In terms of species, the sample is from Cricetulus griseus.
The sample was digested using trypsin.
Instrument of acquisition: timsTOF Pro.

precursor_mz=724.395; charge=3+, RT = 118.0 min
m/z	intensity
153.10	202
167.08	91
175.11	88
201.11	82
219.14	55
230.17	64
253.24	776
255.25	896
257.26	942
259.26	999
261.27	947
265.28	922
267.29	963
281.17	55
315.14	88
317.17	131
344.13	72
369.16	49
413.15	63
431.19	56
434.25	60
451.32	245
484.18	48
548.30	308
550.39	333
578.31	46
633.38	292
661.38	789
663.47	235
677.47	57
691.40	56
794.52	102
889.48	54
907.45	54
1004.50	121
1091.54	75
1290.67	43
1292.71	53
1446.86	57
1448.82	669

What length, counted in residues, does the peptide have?
The peptide has 14 residues.

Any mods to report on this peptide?
Modified: yes (a TMTpro tag on the N-terminus and a TMTpro tag on K14).

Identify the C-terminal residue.
Lysine, i.e. K.

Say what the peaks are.
y1 +K[+304.2071] (451.32); y2 +V (550.39); y3 +I (663.47); y4 +M (794.52); b1 +[+304.2071]-E (434.25); b2 +N (548.30); b3 +I (661.38); b5 +PM (889.48); b6 +D (1004.50); b7 +S (1091.54); a3 (633.38); int(PMD) (344.13)

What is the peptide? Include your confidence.
[+304.2071]-ENIPMDSASQMIVK[+304.2071] (99%)